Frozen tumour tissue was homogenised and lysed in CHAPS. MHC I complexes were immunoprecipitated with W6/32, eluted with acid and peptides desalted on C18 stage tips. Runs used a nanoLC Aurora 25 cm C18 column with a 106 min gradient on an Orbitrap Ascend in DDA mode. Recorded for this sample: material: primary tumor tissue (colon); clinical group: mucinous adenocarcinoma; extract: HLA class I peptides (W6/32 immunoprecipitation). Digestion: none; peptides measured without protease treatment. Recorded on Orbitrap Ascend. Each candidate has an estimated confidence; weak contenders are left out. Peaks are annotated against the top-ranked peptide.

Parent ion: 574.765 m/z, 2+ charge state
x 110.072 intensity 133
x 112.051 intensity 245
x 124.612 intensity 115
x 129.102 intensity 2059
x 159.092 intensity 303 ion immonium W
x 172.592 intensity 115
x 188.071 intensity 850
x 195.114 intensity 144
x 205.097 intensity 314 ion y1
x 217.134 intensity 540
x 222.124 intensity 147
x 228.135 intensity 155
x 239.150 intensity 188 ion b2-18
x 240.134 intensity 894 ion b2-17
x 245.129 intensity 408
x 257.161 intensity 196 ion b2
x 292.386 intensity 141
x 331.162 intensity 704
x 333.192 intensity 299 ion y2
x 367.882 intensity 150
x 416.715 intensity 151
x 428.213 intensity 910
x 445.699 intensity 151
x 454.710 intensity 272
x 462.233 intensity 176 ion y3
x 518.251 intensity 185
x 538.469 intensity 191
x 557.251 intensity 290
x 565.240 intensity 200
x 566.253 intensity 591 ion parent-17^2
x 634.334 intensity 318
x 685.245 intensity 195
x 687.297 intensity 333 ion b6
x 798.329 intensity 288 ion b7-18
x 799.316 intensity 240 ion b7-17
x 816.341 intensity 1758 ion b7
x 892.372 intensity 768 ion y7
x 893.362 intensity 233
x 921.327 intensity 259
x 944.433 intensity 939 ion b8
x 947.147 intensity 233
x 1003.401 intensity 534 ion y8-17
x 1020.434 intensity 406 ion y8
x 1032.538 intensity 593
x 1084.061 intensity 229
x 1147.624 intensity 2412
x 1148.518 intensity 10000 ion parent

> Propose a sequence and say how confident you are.
KQGDEEEKW (0.99)

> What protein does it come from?
Mothers against decapentaplegic homolog 5 (SMAD5, Q99717), residues 22 to 30 (shared; other genes: 2).